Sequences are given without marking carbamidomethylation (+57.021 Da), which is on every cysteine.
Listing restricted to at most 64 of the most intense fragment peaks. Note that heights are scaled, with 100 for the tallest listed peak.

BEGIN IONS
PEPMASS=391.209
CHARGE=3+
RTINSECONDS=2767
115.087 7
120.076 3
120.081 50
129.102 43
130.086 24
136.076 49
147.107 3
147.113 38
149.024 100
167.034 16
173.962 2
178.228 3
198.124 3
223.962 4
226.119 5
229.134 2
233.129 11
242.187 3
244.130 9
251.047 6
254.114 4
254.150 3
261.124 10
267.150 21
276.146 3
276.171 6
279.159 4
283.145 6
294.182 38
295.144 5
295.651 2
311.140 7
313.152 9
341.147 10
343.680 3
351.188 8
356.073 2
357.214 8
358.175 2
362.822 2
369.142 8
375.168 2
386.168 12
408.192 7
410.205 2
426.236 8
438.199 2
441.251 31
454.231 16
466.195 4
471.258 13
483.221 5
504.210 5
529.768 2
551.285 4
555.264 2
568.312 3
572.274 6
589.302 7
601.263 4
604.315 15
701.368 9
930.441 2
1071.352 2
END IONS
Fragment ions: 120.08: Imm-F | 129.10: y1-H2O | 130.09: y1-NH3 | 136.08: Imm-Y | 147.11: y1 | 233.13: internal-PY-CO | 242.19: b2 | 244.13: internal-KD | 261.12: internal-PY | 267.15: internal-FF-CO | 276.15: b5-NH3(2+) | 276.17: y2-H2O | 283.15: internal-YF-CO | 294.18: y2 | 295.14: internal-FF | 311.14: internal-YF | 351.19: y5(2+) | 357.21: b3 | 358.18: internal-KDN | 375.17: internal-NPY | 408.19: internal-PYF | 441.25: y3 | 454.23: b4-NH3 | 471.26: b4 | 529.77: y8(2+) | 551.29: b5-NH3 | 555.26: internal-PYFF | 568.31: b5 | 604.32: y4 | 701.37: y5 | 930.44: y7
ID: IKDNPYFFK
P(correct): 0.99
Calculated monoisotopic mass: 1170.6073 Da | Intensity explained: 63% | Cleavages seen: 8 of 8 | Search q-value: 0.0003 | Protein match: nucleoside-diphosphate kinase (PBANKA_0104400, A0A509AAB1) | Position in protein: 896-904 | Taxon: Plasmodium berghei | Order taken from the database: none

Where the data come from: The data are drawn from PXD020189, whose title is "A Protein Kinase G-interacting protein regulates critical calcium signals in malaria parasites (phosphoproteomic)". The biological source of the sample is Plasmodium berghei ANKA. The sample: strain: ANKA. The digestion used trypsin. Run on Orbitrap Fusion Lumos.